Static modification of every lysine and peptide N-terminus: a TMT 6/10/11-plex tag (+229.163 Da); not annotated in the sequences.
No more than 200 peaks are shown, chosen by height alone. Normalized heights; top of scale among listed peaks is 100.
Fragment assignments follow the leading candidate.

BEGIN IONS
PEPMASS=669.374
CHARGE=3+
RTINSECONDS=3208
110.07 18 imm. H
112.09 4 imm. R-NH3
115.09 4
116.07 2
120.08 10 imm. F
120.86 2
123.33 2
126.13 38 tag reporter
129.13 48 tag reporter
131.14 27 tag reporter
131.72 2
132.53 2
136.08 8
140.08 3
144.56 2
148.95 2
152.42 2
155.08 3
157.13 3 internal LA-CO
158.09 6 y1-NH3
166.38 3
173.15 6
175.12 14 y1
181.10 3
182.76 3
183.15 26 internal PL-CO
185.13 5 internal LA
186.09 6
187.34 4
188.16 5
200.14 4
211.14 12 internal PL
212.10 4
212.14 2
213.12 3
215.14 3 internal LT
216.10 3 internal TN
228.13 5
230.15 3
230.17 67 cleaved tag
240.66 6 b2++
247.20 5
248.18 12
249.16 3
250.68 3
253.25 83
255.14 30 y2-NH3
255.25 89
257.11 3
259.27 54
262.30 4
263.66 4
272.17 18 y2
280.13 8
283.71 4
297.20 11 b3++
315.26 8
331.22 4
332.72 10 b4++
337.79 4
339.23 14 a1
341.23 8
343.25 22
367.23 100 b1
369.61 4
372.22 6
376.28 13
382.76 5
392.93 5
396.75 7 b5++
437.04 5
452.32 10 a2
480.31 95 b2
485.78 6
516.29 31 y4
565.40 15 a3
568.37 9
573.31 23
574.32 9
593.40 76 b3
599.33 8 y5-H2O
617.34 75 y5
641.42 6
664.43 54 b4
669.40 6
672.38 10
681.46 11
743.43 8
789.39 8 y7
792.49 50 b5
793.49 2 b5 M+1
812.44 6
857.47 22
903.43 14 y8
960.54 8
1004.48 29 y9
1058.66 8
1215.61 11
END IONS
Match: HLLAQPLTNGDTPFPR (prob. 0.99)
Mods: only the fixed ones
Monoisotopic mass: 2005.0948 Da
Explained intensity: 62%
Bonds covered: 12 of 15
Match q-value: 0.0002
Species: Pisum sativum
Precursor neutral mass: 2005.100 Da
Order not shown by the fragments: P6-L7, G10-D11, P13-F14

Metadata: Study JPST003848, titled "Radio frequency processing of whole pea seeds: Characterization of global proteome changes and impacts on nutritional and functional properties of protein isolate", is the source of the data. The origin of the sample is Lathyrus oleraceus subsp. oleraceus. Sample details: material: seed protein isolate. The proteins were cleaved with trypsin. Acquisition instrument: Q Exactive.